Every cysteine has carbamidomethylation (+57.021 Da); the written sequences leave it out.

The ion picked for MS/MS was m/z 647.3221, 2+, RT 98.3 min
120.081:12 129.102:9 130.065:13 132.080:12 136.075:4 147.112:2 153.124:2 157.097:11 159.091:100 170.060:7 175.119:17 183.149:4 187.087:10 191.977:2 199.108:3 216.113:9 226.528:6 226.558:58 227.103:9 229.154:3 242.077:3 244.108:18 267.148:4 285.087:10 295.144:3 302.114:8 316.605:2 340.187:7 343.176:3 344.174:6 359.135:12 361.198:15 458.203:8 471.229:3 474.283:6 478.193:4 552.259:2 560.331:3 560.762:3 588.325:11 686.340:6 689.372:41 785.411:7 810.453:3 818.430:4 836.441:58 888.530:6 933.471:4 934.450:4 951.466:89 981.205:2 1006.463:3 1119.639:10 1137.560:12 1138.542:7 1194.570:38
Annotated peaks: {"120.081": "F immonium", "129.102": "a(2)+", "157.097": "b(2)+", "159.091": "W immonium", "175.119": "y(1)+", "216.113": "internal GW-CO", "244.108": "internal GW", "302.114": "internal WD", "343.176": "b(3)+", "344.174": "y(2)-NH3+", "359.135": "internal GWD", "361.198": "y(2)+", "458.203": "b(4)+", "474.283": "y(3)+", "478.193": "internal DFTN", "560.762": "y(8)-NH3++", "588.325": "y(4)+", "689.372": "y(5)+", "818.430": "y(6)-H2O+", "836.441": "y(6)+", "951.466": "y(7)+", "1194.570": "y(9)+"}
Peptide: VGWDFTNIWR
Estimated confidence: high, 99%
Runners-up: none close
Elemental formula: C62H84N16O15
Theoretical neutral mass: 1292.6302 Da
Precursor mass error: -0.4 ppm
Bonds covered: 9 of 9
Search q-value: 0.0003
Precursor neutral mass: 1292.630 Da
Specificity: one end was not made by the enzyme
Residues whose order the peaks leave open: none

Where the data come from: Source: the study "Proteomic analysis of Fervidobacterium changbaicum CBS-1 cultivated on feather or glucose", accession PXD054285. The sample was taken from Fervidobacterium changbaicum. Experimental condition: strain: CBS-1; genome: CP026721. Digestion of the proteins employed trypsin. The instrument used was Orbitrap Exploris 480.